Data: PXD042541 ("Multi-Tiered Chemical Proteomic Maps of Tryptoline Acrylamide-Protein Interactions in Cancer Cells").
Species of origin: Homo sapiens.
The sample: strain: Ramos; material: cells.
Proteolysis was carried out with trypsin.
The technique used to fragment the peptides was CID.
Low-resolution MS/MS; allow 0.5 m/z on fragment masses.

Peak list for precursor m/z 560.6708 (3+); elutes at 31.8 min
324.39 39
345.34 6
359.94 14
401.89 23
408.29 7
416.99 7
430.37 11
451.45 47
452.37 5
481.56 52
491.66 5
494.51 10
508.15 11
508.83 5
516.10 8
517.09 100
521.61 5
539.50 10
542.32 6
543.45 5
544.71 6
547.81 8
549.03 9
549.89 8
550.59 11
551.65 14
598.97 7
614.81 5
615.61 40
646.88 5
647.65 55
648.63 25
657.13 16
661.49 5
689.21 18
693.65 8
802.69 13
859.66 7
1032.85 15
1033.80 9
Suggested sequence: [TMTpro]-QQQLGQELK[TMTpro]
Confidence in the match: secure, 99%
Monoisotopic mass: 1678.9863 Da
Mass error: +2.5 ppm
Intensity explained: 28%
Bonds covered: 4 of 8
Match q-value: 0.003
Protein match: Transcription factor E2F2 (E2F2, Q14209)
Organism: Homo sapiens
Precursor neutral mass: 1678.991 Da
Order not shown by the fragments: Q1-L4, E7-L8
Annotated peaks:
- b4++, 401.89
- b5++, 430.37
- y1+, 451.45
- y1+ 13C, 452.37
- b6++, 494.51
- y7-H2O++, 551.65
- b8++, 615.61
- a3+, 661.49
- y3+, 693.65
- b4+, 802.69
- b5+, 859.66